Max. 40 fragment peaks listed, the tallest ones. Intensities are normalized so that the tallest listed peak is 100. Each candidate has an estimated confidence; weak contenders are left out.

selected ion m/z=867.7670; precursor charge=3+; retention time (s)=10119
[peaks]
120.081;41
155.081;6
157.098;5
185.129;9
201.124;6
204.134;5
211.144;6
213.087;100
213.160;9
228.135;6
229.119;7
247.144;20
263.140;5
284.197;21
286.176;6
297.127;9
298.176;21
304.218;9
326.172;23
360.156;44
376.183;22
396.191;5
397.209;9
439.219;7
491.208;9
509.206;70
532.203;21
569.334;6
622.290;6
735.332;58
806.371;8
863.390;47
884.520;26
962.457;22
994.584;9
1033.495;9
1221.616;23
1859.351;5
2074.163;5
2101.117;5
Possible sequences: {"LAVLGDLNQDGFPDIAVGAPFDGDGK": 0.90}
Modifications: none
Elemental formula: C116H177N29O39
Calculated monoisotopic mass: 2600.2758 Da
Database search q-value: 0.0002
Source protein: Integrin alpha-7 (ITGA7, Q13683)
Protein positions: 429-454
Precursor neutral mass: 2600.279 Da
Residues whose order the peaks leave open: L1-A2, L4-D6, L7-I15, P20-F21, G23-D24, G25-K26
Fragment assignments:
735.332 y7
863.390 y9
360.156 internal FPD
120.081 imm. F
326.172 internal PDI
962.457 y10
376.183 y4
532.203 internal PFDGD
284.197 b3
397.209 internal PDIA
1033.495 y11
185.129 b2
491.208 y5
806.371 y8
228.135 internal AVG
569.334 b6
204.134 y2

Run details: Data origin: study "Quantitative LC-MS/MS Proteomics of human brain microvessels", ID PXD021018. Biological source: Homo sapiens. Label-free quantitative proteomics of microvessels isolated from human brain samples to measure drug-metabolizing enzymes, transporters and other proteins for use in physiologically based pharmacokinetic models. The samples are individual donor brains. Sample details: material: brain microvessels; extract: tryptic peptides (FASP). Digested with trypsin. The measurements used Q Exactive HF as the mass spectrometer and HCD for fragmentation.